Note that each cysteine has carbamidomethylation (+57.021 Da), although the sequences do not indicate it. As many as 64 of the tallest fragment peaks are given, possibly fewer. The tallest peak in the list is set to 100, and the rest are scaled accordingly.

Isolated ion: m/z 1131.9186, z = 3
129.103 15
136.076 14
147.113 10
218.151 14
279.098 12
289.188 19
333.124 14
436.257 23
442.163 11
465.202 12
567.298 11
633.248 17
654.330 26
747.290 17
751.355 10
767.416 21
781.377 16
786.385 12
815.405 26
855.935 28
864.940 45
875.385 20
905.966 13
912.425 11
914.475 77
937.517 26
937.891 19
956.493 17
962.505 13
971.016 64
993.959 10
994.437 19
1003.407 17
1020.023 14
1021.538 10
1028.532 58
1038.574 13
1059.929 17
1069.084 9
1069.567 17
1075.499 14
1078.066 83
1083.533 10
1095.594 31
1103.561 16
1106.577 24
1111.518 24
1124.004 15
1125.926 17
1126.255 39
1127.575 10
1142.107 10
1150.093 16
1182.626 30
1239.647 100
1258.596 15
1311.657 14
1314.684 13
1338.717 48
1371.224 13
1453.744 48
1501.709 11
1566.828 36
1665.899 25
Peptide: NSMYHNKHVFKDKVVLDVGSGTGILSMFAAK
Reliability: 99%
Modifications: none; Monoisotopic mass: 3392.7373 Da; Precursor mass error: -1.0 ppm; Bond coverage: 24 of 30; Species: Homo sapiens; Residues whose order the peaks leave open: N1-M3, Y4-H5, H8-V9, K11-D12, G23-I24
Marked peaks: 1239.647 = y_13, 1078.066 = b_18(2+), 914.475 = b_15(2+), 971.016 = b_16(2+), 1028.532 = b_17(2+), 1338.717 = y_14, 1453.744 = y_15, 864.940 = b_14(2+), 1126.255 = p-NH3(3+), 1566.828 = y_16, 1095.594 = y_11, 1182.626 = y_12, 855.935 = b_14-H2O(2+), 654.330 = y_6, 815.405 = b_13(2+), 937.517 = y_9, 1665.899 = y_17, 1111.518 = b_9, 1106.577 = b_19(2+), 436.257 = y_4, 767.416 = y_7, 875.385 = b_7, 289.188 = y_3, 994.437 = b_8-H2O, 633.248 = b_5, 1125.926 = p-H2O(3+), 747.290 = b_6, 1150.093 = b_20(2+), 129.103 = y_1-H2O, 1258.596 = b_10, 333.124 = b_3, 218.151 = y_2, 136.076 = Imm-Y, 1020.023 = b_17-NH3(2+), 905.966 = b_15-NH3(2+), 962.505 = b_16-NH3(2+), 1038.574 = y_10, 1501.709 = b_12, 567.298 = y_5, 147.113 = y_1, 751.355 = b_12(2+), 1021.538 = y_10-NH3

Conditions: The sample comes from Homo sapiens. For digestion, trypsin was used. MS2 fragmentation method: HCD.